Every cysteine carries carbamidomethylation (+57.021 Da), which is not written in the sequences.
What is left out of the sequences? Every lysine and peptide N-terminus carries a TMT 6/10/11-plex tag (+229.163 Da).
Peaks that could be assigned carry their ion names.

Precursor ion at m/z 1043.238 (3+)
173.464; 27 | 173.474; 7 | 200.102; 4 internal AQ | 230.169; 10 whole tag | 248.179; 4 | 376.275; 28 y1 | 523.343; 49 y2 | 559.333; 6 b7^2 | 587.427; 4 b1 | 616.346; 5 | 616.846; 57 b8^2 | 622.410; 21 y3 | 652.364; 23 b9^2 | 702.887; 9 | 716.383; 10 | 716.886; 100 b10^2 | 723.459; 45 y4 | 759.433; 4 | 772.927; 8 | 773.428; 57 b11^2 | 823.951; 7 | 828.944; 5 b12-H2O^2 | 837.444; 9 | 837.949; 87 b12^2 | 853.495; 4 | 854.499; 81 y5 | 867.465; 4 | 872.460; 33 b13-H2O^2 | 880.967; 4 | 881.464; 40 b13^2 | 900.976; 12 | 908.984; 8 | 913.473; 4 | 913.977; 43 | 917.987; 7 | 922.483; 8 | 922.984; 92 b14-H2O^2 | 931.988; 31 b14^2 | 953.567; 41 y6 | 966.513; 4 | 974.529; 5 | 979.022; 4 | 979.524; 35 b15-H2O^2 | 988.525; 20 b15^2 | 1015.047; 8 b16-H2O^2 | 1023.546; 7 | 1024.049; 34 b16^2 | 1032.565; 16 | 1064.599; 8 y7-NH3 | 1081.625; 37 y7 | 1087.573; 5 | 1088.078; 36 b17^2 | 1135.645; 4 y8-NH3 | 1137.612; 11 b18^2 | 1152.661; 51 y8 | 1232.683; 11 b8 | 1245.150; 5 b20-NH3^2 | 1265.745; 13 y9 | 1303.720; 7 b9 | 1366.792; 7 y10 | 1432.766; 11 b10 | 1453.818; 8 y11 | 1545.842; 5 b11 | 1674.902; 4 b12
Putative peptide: KSGTGVEDAELESTLAQVMTVFK (prob. 99%)
Formula: C129[13C]12H234N29[15N]3O44S
Calculated mass: 3126.7091 Da
Bonds covered: 17 of 22
Residues whose order the peaks leave open: S2-E7

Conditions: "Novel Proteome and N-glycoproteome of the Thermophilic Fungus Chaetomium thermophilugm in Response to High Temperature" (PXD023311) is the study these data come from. The sample under study is from Thermochaetoides thermophila. Recorded for this sample: strain: CGMCC 3.17990; material: mycelium; medium: CCM medium; time: 3 days growth; temperature: 30, 50 and 55 °C mixed in one TMT set; fraction: 12. Digestion enzyme: trypsin. These are HCD spectra acquired on Q Exactive Plus.